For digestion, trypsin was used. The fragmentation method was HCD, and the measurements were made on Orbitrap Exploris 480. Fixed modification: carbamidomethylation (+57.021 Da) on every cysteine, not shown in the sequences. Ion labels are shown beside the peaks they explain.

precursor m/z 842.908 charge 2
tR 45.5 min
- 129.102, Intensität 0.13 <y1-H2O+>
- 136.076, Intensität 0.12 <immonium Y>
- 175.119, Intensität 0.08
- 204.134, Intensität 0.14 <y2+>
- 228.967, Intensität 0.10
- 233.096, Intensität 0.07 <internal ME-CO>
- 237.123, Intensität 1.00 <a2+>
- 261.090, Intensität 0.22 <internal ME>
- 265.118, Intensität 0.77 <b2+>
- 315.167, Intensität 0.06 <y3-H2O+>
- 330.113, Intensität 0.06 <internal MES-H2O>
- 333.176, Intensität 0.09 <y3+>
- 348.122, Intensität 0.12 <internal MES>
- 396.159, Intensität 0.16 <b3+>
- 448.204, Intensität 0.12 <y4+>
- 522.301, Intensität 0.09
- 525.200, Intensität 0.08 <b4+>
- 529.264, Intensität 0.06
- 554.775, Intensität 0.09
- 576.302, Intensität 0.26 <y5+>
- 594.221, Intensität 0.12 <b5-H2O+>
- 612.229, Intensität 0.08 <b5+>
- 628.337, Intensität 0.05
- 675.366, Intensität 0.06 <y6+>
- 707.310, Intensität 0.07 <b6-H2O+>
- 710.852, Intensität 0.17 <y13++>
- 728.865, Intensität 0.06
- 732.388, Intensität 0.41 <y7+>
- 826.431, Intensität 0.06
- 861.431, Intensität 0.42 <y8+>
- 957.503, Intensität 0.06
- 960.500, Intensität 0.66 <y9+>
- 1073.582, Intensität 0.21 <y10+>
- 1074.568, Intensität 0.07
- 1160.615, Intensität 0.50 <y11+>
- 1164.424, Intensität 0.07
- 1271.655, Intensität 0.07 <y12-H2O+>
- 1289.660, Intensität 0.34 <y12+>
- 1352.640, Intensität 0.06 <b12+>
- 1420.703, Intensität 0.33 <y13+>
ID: TYMESIVEGVKDEGK - almost certain, 99%
Mods: none
Chemical formula: C72H117N17O27S
Calculated mass: 1683.8026 Da
Share of listed intensity explained: 90%
Order not fixed by the main ion series: T1-Y2, G14-K15